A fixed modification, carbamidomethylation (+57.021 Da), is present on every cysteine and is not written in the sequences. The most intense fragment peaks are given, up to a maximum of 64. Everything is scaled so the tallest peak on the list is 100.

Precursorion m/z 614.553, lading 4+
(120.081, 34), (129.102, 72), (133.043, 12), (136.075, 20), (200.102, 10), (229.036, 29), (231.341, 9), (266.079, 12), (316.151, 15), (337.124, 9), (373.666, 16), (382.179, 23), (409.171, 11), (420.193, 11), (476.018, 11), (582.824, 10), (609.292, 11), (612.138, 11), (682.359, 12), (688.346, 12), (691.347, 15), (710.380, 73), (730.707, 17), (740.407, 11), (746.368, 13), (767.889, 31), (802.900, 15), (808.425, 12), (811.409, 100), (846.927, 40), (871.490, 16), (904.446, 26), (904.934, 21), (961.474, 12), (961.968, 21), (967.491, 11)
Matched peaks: [(266.079, "y2"), (710.380, "y13²⁺"), (767.889, "y14²⁺"), (811.409, "y15²⁺"), (846.927, "y16²⁺"), (904.446, "y17²⁺"), (961.474, "y18²⁺"), (382.179, "b7²⁺"), (730.707, "b21³⁺"), (802.900, "y15-NH3²⁺"), (420.193, "b4-NH3"), (316.151, "b6-NH3²⁺"), (373.666, "b7-NH3²⁺"), (120.081, "imm F"), (133.043, "imm C(cam)"), (961.968, "y18²⁺ iso1")]
First choice: KHNGPNDASDGTVRLRGLPFGCS
Match probability: 0.90
Modifications: only the fixed ones
Share of listed intensity explained: 59%
Bonds covered: 7 of 22
Protein: Heterogeneous nuclear ribonucleoprotein H3 (HNRNPH3, P31942)
Protein's organism: Homo sapiens
Order not shown by the fragments: K1-P5, G11-G21, C22-S23

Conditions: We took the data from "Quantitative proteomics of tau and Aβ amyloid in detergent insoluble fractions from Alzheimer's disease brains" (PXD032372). Species: Homo sapiens. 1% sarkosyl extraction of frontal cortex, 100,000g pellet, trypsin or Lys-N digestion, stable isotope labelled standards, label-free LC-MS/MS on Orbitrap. Recorded for this sample: material: frontal cortex; clinical group: Alzheimer's disease. Digestion enzyme: Lys-N. Mass spectrometer: Orbitrap Eclipse. Fragmentation method: HCD.